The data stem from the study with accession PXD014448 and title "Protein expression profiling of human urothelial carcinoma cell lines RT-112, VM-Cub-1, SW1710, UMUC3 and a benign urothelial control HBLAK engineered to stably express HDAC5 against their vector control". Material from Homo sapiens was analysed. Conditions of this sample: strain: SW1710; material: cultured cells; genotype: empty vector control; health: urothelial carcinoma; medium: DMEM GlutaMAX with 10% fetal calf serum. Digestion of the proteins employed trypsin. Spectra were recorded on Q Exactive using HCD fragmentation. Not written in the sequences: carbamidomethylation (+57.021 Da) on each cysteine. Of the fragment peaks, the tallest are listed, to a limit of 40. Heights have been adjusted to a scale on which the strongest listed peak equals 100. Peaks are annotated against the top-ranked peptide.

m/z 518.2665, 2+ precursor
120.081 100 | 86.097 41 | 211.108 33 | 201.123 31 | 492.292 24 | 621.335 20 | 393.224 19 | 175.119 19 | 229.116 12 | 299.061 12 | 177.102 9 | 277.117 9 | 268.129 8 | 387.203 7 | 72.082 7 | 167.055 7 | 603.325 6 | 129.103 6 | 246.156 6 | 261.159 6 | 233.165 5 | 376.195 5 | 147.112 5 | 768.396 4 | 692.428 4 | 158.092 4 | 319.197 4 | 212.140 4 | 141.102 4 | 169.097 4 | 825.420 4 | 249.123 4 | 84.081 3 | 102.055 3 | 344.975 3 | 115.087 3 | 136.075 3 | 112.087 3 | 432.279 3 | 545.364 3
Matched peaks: 120.081 imm(F), 86.097 imm(L/I), 211.108 b2+, 201.123 internal-EV-CO, 492.292 y4+, 621.335 y5+, 393.224 y3+, 175.119 y1+, 229.116 internal-EV, 277.117 internal-FE, 268.129 b3+, 72.082 imm(V), 603.325 y5-H2O+, 246.156 y2+, 376.195 y3-NH3+, 768.396 y6+, 158.092 y1-NH3+, 825.420 y7+, 249.123 internal-FE-CO, 102.055 imm(E), 112.087 imm(R-NH3)
Assignment: LN(-nh3)GFEVFAR
Match confidence: 0.75